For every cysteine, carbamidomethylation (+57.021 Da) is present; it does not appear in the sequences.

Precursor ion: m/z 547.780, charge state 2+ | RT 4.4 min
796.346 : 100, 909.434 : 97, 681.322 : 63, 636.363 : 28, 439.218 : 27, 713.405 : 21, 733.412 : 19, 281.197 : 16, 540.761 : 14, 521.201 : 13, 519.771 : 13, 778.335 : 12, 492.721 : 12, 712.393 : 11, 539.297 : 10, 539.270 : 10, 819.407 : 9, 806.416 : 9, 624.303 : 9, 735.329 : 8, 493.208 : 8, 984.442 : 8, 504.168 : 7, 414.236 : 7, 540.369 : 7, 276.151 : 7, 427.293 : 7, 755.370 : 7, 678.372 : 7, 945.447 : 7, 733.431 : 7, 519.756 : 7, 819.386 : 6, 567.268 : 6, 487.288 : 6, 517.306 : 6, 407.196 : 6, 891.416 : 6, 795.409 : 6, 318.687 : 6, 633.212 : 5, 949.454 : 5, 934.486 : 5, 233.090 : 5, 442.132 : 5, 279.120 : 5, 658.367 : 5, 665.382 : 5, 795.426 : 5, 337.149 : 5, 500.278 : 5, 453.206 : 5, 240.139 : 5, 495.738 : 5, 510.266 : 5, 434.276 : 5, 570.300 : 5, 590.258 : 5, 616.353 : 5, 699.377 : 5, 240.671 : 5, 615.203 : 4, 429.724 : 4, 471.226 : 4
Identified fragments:
276.151 y2 +EK
439.218 y3 +Y
567.268 y4 +Q
624.303 y5 +G
681.322 y6 +G
796.346 y7 +D
909.434 y8 +L
414.236 b4
819.407 b8
778.335 y7-H2O
891.416 y8-H2O
281.197 b3-H2O
510.266 b6-H2O
539.270 parent-NH3++
Potential peptides:
1. GKLDGGQYEK: 99%
Modified residues: none | Monoisotopic mass: 1093.5404 Da | Bonds covered: 7 of 9 | Observed mass: 1093.545 Da

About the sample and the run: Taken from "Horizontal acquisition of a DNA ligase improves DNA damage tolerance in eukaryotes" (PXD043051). The sample was obtained from Adineta vaga. Sample conditions: material: whole animal soluble protein extract. Protein cleavage by trypsin. MS instrument: timsTOF Pro.